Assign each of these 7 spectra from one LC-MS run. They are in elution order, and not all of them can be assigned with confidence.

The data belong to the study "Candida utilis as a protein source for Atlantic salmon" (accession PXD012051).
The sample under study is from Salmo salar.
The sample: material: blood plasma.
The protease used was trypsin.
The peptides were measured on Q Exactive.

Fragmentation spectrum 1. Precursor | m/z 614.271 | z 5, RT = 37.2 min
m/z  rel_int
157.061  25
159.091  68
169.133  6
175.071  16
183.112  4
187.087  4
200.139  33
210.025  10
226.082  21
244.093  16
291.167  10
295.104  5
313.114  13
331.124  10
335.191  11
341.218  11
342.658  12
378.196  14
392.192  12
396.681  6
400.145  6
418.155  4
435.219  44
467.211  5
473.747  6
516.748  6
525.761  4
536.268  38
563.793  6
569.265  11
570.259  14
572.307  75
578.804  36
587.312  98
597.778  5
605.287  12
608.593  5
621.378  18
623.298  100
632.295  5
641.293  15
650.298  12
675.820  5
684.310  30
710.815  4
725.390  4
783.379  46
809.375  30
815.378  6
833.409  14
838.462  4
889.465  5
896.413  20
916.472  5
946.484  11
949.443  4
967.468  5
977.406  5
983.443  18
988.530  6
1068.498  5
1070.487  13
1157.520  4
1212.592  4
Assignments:
| m/z | ion |
|---|---|
| 291.167 | y3 +GSK |
| 378.196 | y4 +S |
| 435.219 | y5 +G |
| 536.268 | y6 +T |
| 623.298 | y7 +S |
| 809.375 | y8 +W |
| 896.413 | y9 +S |
| 983.443 | y10 +S |
| 1070.487 | y11 +S |
| 1157.520 | y12 +S |
| 783.379 | b7 |
| 392.192 | b7++ |
| 967.468 | b9 +PS |
| 1068.498 | b10 +T |
| 650.298 | b13++ +SGS |
| 605.287 | y7-H2O |
| 396.681 | y8-NH3++ |
| 570.259 | y12-H2O++ |
| 949.443 | b9-H2O |
| 525.761 | b10-H2O++ |
| 569.265 | b11-H2O++ |
| 597.778 | b12-H2O++ |
| 641.293 | b13-H2O++ |
| 169.133 | a2 |
| 157.061 | SS-H2O internal |
| 175.071 | SS internal |
| 684.310 | PGTHYQ internal |
| 159.091 | W immonium |
Matches:
  VPGTHYQPSTSGSSSSSSSSSSSSWSTGSGSK as its M+2 isotope (high)
Intensity explained: 54%; Organism: Salmo salar; Stretches of unproven order: V1-Q7, P8-S9, S11-S13, G30-K32

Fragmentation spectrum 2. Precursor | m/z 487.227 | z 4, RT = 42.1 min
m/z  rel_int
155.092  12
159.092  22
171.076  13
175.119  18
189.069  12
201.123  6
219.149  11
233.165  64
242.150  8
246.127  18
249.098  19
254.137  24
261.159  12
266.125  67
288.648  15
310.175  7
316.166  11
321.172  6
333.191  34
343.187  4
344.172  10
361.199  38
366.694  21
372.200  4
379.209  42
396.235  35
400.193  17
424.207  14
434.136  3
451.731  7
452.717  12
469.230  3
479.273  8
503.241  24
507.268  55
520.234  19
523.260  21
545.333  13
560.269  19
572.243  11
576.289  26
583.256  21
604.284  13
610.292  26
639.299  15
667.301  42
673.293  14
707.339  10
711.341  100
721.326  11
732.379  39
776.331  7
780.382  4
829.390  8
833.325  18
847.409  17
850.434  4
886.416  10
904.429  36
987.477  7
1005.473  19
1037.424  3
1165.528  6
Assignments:
| m/z | ion |
|---|---|
| 333.191 | y2 +WK |
| 732.379 | y6 |
| 366.694 | y6++ |
| 847.409 | y7 +N(deam) |
| 424.207 | y7++ |
| 904.429 | y8 +G |
| 452.717 | y8++ |
| 1005.473 | y9 +T |
| 503.241 | y9++ |
| 583.256 | y10++ +C(cam) |
| 266.125 | b2 +HQ |
| 379.209 | b3 +L |
| 507.268 | b4 +Q |
| 254.137 | b4++ |
| 667.301 | b5 +C(cam) |
| 780.382 | b6 +L |
| 316.166 | y2-NH3 |
| 829.390 | y7-H2O |
| 886.416 | y8-H2O |
| 249.098 | b2-NH3 |
| 361.199 | b3-H2O |
| 479.273 | a4 |
| 639.299 | a5 |
| 242.150 | QL internal |
| 400.193 | GRGE internal |
| 434.136 | C(cam)TGN(deam) internal |
| 159.092 | W immonium |
Matches:
  HQLQC(cam)LC(cam)TGN(deam)GRGEWK as its M+1 isotope (high)
Intensity explained: 52%; Stretches of unproven order: H1-Q2, G11-E14, W15-K16

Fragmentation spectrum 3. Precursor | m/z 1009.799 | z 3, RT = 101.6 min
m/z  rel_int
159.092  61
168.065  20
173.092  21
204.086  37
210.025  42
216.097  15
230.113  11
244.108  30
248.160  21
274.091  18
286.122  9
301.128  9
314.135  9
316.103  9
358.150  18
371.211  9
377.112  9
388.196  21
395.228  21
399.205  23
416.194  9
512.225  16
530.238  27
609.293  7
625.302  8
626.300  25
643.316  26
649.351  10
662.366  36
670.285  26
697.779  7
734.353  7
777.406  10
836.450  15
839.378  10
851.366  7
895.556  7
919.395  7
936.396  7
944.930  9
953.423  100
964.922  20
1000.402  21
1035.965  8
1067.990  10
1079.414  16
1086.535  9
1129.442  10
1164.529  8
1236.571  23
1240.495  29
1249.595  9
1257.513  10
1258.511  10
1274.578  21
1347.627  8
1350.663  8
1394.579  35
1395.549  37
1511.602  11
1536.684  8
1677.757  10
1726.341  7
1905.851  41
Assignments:
| m/z | ion |
|---|---|
| 248.160 | y2 +TK |
| 1536.684 | y14 |
| 1035.965 | y20++ |
| 1164.529 | y23++ +GSL |
| 1249.595 | y25++ +GL |
| 416.194 | b5 |
| 530.238 | b7 +GG |
| 1274.578 | y11-NH3 |
| 512.225 | b7-H2O |
Matches:
  GMGGLGGGLGSLGGGDFTSTGHQTTQ(deam)ISSC(cam)TK (very low)
  GMGGLGGGLGSLGGGDFTSTGHQ(deam)TTQISSC(cam)TK (very low)
These differ only in where the modification sits.

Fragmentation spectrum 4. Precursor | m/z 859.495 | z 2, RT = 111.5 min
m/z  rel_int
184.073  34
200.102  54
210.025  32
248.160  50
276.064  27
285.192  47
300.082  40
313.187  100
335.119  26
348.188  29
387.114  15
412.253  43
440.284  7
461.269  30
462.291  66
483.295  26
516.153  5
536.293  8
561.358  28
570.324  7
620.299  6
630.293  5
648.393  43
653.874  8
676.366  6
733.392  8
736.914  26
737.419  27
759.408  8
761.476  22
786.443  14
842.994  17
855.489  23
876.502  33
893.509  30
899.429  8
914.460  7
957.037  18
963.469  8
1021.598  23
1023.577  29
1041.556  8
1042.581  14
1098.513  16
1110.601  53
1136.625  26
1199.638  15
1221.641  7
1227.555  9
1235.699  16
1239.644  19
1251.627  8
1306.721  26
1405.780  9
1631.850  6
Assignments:
| m/z | ion |
|---|---|
| 348.188 | y3 +NSK |
| 461.269 | y4 +L |
| 737.419 | y6 +YI |
| 893.509 | y8 +GV |
| 1021.598 | y9 +K |
| 1136.625 | y10 +D |
| 1235.699 | y11 +V |
| 1306.721 | y12 +A |
| 653.874 | y12++ |
| 1405.780 | y13 +V |
| 200.102 | b2 +(carb)-VG |
| 313.187 | b3 +L |
| 412.253 | b4 +V |
| 483.295 | b5 +A |
| 786.443 | b15++ |
| 285.192 | a3 |
Matches:
  (carb)-VGLVAVDKGVYILNSK (high)
Intensity explained: 40%; Stretches of unproven order: V1-G2, G9-V10, Y11-I12, N14-S15

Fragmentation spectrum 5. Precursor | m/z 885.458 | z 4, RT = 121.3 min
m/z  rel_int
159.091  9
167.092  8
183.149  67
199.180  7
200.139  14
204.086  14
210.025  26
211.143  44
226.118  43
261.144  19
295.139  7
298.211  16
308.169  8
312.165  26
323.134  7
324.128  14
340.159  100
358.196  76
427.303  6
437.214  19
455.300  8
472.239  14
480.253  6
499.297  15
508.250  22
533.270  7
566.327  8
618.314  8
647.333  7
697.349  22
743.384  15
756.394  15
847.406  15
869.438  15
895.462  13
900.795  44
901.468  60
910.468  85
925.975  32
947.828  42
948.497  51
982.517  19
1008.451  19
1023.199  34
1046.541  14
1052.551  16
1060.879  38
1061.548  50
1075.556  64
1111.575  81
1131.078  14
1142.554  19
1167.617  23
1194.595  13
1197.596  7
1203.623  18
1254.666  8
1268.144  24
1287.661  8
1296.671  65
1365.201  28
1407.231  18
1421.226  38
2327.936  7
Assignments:
| m/z | ion |
|---|---|
| 261.144 | y2 +LE |
| 358.196 | y3 +P |
| 472.239 | y4 +N |
| 697.349 | y6 +PQ |
| 455.300 | b4 |
| 743.384 | b6 +QC(cam) |
| 756.394 | b12++ |
| 869.438 | b14++ +PE |
| 925.975 | b15++ +L |
| 982.517 | b16++ +L |
| 1075.556 | b18++ +AD |
| 1167.617 | b20++ +AL |
| 1421.226 | b25++ |
| 947.828 | b25+++ |
| 1060.879 | b28+++ +PQN |
| 211.143 | b2-NH3 |
| 566.327 | b5-NH3 |
| 533.270 | b9-NH3++ |
| 1287.661 | b23-NH3++ |
| 427.303 | a4 |
| 298.211 | LLA internal |
| 308.169 | GHI internal |
| 324.128 | EGH internal |
| 340.159 | PQN internal |
| 437.214 | EGHI internal |
Matches:
  KVNIQC(cam)PIEC(cam)LRPELLADALAEGHIPQNPLE as its M+1 isotope (low)

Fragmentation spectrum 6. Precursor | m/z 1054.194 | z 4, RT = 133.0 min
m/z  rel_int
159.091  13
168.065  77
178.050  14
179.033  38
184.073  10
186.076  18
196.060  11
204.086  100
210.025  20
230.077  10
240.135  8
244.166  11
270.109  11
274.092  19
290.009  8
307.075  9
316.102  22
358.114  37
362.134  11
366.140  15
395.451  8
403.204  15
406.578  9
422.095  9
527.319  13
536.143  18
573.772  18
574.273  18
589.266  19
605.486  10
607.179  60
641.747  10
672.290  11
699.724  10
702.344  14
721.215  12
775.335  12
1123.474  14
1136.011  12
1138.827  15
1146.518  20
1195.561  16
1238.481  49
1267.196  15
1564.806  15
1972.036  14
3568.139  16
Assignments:
| m/z | ion |
|---|---|
| 403.204 | y4 |
| 589.266 | y6 +GE |
| 702.344 | y7 +L |
| 1123.474 | y10 +C(cam)TC(cam) |
| 1238.481 | y11 +D |
| 307.075 | b2 +C(pyrocam)Y |
| 422.095 | b3 +D |
| 536.143 | b4 +N |
| 607.179 | b5 +A |
| 721.215 | b7 +GG |
| 159.091 | W immonium |
Matches:
  C(pyrocam)YDNAGGASYVVGQTWEKPYQGWMMIDC(cam)TC(cam)LGEGNGR (low)

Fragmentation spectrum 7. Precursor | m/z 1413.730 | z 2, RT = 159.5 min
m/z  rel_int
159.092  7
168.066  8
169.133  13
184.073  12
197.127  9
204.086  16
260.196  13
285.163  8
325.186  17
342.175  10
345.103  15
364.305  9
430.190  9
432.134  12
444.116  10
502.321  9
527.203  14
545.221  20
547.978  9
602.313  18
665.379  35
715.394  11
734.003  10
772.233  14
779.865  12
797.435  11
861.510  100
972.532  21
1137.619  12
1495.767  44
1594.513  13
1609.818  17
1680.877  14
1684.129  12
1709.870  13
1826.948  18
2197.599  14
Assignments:
| m/z | ion |
|---|---|
| 260.196 | y2 +LK |
| 502.321 | y4 +LE |
| 665.379 | y5 +Y |
| 861.510 | y7 +PV |
| 1495.767 | y12 |
| 1826.948 | y15 +FAI |
| 430.190 | b4 |
| 545.221 | b5 +N(deam) |
| 972.532 | y8-NH3 |
| 527.203 | b5-H2O |
| 169.133 | PV-CO internal |
| 197.127 | PV internal |
| 325.186 | QPV internal |
| 345.103 | DNN(deam) internal |
| 432.134 | SDNN(deam) internal |
| 602.313 | PVYLE internal |
Matches:
  LSDNN(deam)IQTIFAITEEFQPVYLELK (moderate)
  LSDNNIQTIFAITEEFQPVYLELK as its M+1 isotope (very low)